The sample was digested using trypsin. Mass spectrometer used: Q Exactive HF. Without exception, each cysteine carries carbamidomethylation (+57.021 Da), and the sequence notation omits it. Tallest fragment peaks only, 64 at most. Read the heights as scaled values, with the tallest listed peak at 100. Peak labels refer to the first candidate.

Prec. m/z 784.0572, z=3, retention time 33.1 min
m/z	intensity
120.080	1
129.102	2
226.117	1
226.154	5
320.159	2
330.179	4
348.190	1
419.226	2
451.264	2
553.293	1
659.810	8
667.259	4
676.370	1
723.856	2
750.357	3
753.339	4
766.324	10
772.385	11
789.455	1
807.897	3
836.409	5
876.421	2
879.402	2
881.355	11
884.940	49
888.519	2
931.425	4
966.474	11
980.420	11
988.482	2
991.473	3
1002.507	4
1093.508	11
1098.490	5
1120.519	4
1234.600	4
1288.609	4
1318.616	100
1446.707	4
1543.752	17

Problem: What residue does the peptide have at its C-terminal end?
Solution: Arginine, symbol R.

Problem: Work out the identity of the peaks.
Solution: imm(F) 120.08; internal PQ 226.12; internal PK 226.15; internal TFA 320.16; b3-H2O 330.18; b3 348.19; b4 419.23; internal PKPQ 451.26; internal PQLVD 553.29; y11²⁺ 659.81; y5 667.26; y12²⁺ 723.86; y6 766.32; y13²⁺ 772.39; y14²⁺ 807.90; y15²⁺ 836.41; y16-NH3²⁺ 876.42; y7 881.36; y16²⁺ 884.94; y17²⁺ 966.47; y8 980.42; y9 1093.51; y11 1318.62; y12 1446.71; y13 1543.75

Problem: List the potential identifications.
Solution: {"VTFAYPGAPKPQLVDVTCACR": "firm, 99%"}

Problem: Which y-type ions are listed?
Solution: y5, y6, y7, y8, y9, y11, y12, y13, y14, y15, y16 and y17.

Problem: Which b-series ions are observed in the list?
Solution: b3 and b4.

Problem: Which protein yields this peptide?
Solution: ABC transporter domain-containing protein (PPAR00522_LOCUS4191, A0A7S0US55, Polytomella parva), residues 375 to 395; the same sequence is also encoded elsewhere (other genes: 1).

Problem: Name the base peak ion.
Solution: The annotation at m/z 1318.616 is y11, which stands for the last 11 residues (PQLVDVTCACR), charge 1+.